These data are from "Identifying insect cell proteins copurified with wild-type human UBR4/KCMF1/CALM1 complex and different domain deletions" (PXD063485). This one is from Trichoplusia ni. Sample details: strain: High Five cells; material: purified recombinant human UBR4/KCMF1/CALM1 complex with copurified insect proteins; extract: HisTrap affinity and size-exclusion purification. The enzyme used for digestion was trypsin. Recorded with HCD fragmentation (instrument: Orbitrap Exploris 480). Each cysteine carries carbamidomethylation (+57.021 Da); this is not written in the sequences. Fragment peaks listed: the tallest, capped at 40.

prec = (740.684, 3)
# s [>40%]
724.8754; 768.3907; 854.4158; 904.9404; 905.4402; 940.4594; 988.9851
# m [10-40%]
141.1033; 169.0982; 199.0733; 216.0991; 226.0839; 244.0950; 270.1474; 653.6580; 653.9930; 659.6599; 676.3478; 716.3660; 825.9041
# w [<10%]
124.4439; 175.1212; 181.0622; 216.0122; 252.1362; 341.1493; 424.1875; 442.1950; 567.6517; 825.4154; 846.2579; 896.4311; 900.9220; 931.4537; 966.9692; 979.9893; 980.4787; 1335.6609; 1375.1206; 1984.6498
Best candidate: NEPATGDSPPLCRPSTTYTR, very strong
Molecular formula: C92H146N28O34S
Monoisotopic mass: 2219.0277 Da
Cleavages seen: 10 of 19
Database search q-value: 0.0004
Measured neutral mass: 2219.030 Da
Stretches of unproven order: N1-E2, P10-R13, P14-T19
Assigned peaks:
y1 175.12
y7 825.42
y11²⁺ 676.35
y12²⁺ 724.88
y13²⁺ 768.39
y14²⁺ 825.90
y15²⁺ 854.42
y16²⁺ 904.94
y17²⁺ 940.46
y18²⁺ 988.99
y18³⁺ 659.66
b2 244.10
b3 341.15
y12-NH3²⁺ 716.37
y16-NH3²⁺ 896.43
y17-H2O²⁺ 931.45
y18-H2O²⁺ 979.99
y18-NH3²⁺ 980.48
b2-H2O 226.08
a2 216.10
internal PA-CO 141.10
internal PA 169.10
internal PAT-H2O 252.14
internal PAT 270.15
internal PATGD 442.20
y16²⁺+i 905.44